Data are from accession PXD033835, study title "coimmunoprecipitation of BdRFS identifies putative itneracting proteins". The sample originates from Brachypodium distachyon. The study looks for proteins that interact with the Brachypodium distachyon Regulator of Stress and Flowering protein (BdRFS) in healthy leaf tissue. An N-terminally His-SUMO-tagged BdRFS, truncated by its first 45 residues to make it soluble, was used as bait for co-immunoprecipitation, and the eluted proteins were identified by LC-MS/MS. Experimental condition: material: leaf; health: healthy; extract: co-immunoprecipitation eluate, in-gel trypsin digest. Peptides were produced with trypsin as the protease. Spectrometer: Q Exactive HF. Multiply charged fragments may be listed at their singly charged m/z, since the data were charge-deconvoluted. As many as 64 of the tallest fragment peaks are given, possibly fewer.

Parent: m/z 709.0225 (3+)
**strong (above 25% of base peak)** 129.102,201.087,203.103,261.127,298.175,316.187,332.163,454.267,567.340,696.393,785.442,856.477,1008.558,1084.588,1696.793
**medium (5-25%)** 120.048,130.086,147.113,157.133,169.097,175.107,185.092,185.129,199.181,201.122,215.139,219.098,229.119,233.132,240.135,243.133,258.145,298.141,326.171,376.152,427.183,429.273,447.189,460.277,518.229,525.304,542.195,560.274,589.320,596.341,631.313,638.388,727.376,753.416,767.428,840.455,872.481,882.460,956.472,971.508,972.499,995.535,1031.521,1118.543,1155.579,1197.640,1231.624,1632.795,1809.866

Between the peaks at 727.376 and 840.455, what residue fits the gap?
Between the peaks lies a gap of 113.079, matching leucine or isoleucine (L/I), for which the residue mass is 113.084.

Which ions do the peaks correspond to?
{"y1 +K": 147.11, "y5": 596.34, "y6 +M": 727.38, "y7 +I": 840.46, "y9 +PA": 1008.56, "y10 +M(+15.99)": 1155.58, "y15": 1696.79, "y16 +L": 1809.87, "b2 +TT": 203.10, "b3 +I": 316.19, "b4 +L": 429.27, "y1-H2O": 129.10, "y1-NH3": 130.09, "y15-CH4SO": 1632.80, "b2-H2O": 185.09, "b3-H2O": 298.18, "a2": 175.11, "internal-PAE": 298.14, "internal-IMS": 332.16, "internal-PAEE": 427.18}

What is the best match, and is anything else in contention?
TTILPAEEDM(+15.99)PAIMSSFKK 99%